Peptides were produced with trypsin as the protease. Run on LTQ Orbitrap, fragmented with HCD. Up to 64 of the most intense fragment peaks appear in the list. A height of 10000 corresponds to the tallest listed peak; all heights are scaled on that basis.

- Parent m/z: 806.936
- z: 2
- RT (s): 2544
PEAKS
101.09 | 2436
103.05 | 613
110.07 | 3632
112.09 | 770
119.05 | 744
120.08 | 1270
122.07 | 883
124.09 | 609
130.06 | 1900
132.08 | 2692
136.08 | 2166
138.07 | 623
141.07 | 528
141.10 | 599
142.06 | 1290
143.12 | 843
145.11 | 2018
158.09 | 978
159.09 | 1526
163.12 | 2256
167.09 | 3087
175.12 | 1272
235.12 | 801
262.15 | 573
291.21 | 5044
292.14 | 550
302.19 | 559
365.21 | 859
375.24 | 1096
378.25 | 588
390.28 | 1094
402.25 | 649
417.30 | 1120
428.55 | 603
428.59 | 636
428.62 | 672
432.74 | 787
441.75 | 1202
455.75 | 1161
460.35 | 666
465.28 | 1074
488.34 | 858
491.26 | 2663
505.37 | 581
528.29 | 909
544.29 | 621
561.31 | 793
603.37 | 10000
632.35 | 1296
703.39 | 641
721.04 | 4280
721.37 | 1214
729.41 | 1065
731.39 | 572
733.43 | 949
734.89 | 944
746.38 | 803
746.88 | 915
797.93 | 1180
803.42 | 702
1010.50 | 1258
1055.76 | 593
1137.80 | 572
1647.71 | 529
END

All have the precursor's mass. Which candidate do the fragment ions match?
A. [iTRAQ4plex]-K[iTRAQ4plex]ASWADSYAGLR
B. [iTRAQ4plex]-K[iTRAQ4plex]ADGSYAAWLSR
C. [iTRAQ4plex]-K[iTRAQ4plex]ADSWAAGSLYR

It is B, [iTRAQ4plex]-K[iTRAQ4plex]ADGSYAAWLSR.

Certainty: 99%
Peak identities:
112.09: R-17 immonium
136.08: Y immonium
145.11: cleaved tag
158.09: y1-17
159.09: W immonium
175.12: y1
262.15: y2
375.24: y3
417.30: b1
455.75: b6(2+)
460.35: a2
488.34: b2
491.26: b7(2+)
544.29: y4-17
561.31: y4
603.37: b3
632.35: y5
703.39: y6
729.41: b5-18
797.93: prec-18(2+)
1010.50: y9